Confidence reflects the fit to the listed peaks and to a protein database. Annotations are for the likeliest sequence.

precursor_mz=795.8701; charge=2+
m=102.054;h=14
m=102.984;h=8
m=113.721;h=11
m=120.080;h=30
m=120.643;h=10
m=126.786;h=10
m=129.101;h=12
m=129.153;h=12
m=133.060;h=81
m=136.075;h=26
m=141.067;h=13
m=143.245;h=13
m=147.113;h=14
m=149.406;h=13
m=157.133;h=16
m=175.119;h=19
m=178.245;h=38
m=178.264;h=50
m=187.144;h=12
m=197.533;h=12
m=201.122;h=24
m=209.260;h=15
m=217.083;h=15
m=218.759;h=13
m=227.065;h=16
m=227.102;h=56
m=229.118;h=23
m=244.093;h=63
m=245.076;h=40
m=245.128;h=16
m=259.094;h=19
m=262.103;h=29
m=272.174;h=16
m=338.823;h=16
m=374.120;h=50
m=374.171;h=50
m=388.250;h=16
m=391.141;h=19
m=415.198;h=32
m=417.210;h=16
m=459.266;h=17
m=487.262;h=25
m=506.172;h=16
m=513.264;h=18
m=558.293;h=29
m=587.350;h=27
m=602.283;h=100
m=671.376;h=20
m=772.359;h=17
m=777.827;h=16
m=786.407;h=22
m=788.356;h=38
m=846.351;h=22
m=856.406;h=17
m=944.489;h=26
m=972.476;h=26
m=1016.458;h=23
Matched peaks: {"y1+": 133.060, "y2+": 262.103, "y3+": 391.141, "y4+": 506.172, "b5+": 558.293, "b6+": 671.376, "b7+": 786.407, "b8+": 972.476, "y2-H2O+": 244.093, "y2-NH3+": 245.076, "y3-NH3+": 374.120, "a2+": 157.133, "a8+": 944.489, "internal PEF": 374.171, "internal LDW": 415.198, "internal PEFLD": 602.283, "internal PEFLDW": 788.356, "imm(E)": 102.054, "imm(F)": 120.080}
Possible peptides: {"LAPEFLDWLDEEN": "99%"}
Mods: none; Molecular formula: C73H103N15O25; Monoisotopic mass: 1589.7250 Da; Precursor error: +0.4 ppm; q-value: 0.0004; Peptide ends: one end was not made by the enzyme; Order not fixed by the main ion series: L1-F5

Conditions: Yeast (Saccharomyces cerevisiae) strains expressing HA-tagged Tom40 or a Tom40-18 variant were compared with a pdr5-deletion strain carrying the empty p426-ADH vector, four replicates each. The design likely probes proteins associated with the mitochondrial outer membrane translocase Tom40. Sample conditions: organism: Saccharomyces cerevisiae. The protease used was trypsin. Tandem mass spectra were obtained by HCD.